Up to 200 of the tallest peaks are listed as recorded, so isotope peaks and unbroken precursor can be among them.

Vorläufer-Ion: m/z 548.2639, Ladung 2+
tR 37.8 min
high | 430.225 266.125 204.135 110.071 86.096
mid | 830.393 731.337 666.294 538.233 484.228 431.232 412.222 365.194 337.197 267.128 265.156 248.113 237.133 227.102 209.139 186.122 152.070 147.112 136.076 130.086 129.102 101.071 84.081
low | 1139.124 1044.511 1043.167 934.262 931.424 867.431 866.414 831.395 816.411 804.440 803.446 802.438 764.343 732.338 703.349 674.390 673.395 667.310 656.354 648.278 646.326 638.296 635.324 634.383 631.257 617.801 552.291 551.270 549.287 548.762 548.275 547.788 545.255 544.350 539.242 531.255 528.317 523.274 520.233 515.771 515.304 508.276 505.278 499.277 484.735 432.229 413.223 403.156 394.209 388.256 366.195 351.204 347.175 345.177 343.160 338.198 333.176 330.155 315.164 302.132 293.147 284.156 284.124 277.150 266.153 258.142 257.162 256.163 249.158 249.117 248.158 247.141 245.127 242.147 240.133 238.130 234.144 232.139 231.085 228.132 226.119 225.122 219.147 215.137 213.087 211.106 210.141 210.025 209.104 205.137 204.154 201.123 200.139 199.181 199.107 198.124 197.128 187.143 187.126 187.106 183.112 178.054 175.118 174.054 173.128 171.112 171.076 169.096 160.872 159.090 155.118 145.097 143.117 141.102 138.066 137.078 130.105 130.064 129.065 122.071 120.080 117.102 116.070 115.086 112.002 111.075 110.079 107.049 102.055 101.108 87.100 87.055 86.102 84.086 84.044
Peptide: GAHVWDPEGK (0.99)
PTMs: none
Molecular formula: C49H70N14O15
Calculated monoisotopic mass: 1094.5145 Da
Mass error: -1.1 ppm
Taxon: Saccharomyces cerevisiae
Precursor neutral mass: 1094.513 Da
Residues the ladder does not order: G1-A2
Peaks accounted for: imm(E-H2O) = 84.044, imm(K-NH3) = 84.081, a2+ = 101.071, imm(K) = 101.108, imm(E) = 102.055, imm(H) = 110.071, imm(H) iso1 = 111.075, b2+ = 129.065, y1-H2O+ = 129.102, y1-NH3+ = 130.086, y1-H2O+ iso1 = 130.105, y1+ = 147.112, imm(W) = 159.090, y2-H2O+ = 186.122, y2-NH3+ = 187.106, y2-H2O+ iso1 = 187.126, int. PE-CO = 199.107, y2+ = 204.135, y2+ iso1 = 205.137, int. AH = 209.104, int. HV-CO = 209.139, int. HV-CO iso1 = 210.141, int. DP = 213.087, int. PE = 227.102, int. HV = 237.133, a3+ = 238.130, b3-H2O+ = 248.113, b3-H2O+ iso1 = 249.117, b3+ = 266.125, b3+ iso1 = 267.128, int. PEG = 284.124, y3-H2O+ = 315.164, y3+ = 333.176, a4+ = 337.197, a4+ iso1 = 338.198, b4-H2O+ = 347.175, b4+ = 365.194, b4+ iso1 = 366.195, y4-H2O+ = 412.222, y4-H2O+ iso1 = 413.223, y4+ = 430.225, y4+ iso1 = 431.232, y8++ = 484.228, a5+ = 523.274, y5+ = 545.255, b5+ = 551.270, b6-H2O+ = 648.278, b6+ = 666.294, y6+ = 731.337, y6+ iso1 = 732.338, y7+ = 830.393, y7+ iso1 = 831.395, b9-H2O+ = 931.424

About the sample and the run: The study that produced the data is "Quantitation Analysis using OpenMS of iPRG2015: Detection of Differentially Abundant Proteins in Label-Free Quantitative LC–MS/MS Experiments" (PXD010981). Sample origin: Saccharomyces cerevisiae. Benchmark study testing how statistical analysis affects the detection of differentially abundant proteins in label-free LC-MS/MS. Four samples with a constant yeast tryptic digest background were spiked with six proteins at different known amounts, and each sample was analysed in three acquisitions. This project holds the OpenMS analysis exported to mzTab. Protease for the digest: trypsin. For these measurements the instrument was Q Exactive and fragmentation was done by HCD.